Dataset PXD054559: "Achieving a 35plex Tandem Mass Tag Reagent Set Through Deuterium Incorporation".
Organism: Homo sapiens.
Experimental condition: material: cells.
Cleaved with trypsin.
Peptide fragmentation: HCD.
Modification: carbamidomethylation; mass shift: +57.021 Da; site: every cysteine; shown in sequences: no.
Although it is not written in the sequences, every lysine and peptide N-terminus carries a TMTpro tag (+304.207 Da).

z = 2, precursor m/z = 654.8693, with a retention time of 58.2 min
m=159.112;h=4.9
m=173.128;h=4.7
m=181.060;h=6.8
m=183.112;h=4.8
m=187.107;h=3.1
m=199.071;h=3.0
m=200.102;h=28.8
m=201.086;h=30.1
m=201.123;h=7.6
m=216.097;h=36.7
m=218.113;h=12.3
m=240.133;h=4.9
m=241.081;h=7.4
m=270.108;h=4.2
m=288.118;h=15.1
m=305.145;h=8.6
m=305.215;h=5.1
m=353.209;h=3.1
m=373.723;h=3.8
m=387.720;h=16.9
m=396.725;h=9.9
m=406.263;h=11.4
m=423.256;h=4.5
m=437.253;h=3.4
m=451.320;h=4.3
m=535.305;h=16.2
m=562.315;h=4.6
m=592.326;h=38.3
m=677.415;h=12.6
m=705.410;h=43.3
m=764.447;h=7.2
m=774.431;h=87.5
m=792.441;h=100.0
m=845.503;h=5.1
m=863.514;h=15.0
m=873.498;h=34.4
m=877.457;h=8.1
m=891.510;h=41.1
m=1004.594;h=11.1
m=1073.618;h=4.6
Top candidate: TEGLSVLSQA, very strong
Chemical formula: C50[13C]7H98N12[15N]2O20 | Theoretical neutral mass: 1307.7257 Da | Precursor mass error: -1.3 ppm | Intensity explained: 87% | Cleavages seen: 8 of 9 | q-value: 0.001 | Source protein: Eukaryotic translation initiation factor 2 subunit 1 (EIF2S1, P05198) | Cleavage: one end was not made by the enzyme
Ion assignments: 159.11 = internal SV-CO | 173.13 = internal LS-CO | 183.11 = internal LS-H2O | 187.11 = internal SV | 200.10 = y2-H2O | 201.09 = y2-NH3 | 201.12 = internal LS | 216.10 = internal SQ | 218.11 = y2 | 288.12 = y3-NH3 | 305.15 = y3 | 305.22 = intact tag | 406.26 = b1 | 535.31 = b2 | 592.33 = b3 | 677.42 = a4 | 705.41 = b4 | 764.45 = a5 | 774.43 = y8 | 792.44 = b5 | 863.51 = a6 | 873.50 = b6-H2O | 891.51 = b6 | 1004.59 = b7 | 1073.62 = b8-H2O